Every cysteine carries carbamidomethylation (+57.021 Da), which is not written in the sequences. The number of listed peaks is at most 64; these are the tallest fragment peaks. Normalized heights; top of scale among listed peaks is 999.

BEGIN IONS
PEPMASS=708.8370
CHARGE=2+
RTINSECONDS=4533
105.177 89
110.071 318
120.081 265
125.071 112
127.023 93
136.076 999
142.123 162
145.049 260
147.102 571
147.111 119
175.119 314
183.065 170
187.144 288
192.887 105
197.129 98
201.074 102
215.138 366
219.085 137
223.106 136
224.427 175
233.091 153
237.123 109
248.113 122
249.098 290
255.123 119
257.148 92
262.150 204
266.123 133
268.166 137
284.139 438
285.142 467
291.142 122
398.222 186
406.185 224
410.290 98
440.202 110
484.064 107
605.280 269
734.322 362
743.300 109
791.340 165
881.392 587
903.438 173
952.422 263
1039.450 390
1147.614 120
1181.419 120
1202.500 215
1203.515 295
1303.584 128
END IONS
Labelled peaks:
175.119: y1+
406.185: y3+
605.280: y5+
734.322: y6+
881.392: y7+
952.422: y8+
1039.450: y9+
1303.584: y11+
215.138: b2+
197.129: b2-H2O+
187.144: a2+
120.081: imm(F)
136.076: imm(Y)
Top candidate: LTYSAFEQAACR (0.99)
PTMs: only the fixed ones
Elemental formula: C61H93N17O20S
Mass error: +6.4 ppm
Cleavages seen: 9 of 11
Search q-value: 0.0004
Source protein: EF-hand domain-containing protein (CHLRE_16g678350v5, A0A2K3CV82)
Residues: 332-343
Observed mass: 1415.659 Da

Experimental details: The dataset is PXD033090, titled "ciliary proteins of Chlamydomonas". The sample was prepared from Chlamydomonas reinhardtii. The sample: strain: 21gr (CC-1690, mt+); genotype: wild type; material: cilia. Proteolytic enzyme: trypsin. Instrument = Q Exactive HF; fragmentation = HCD.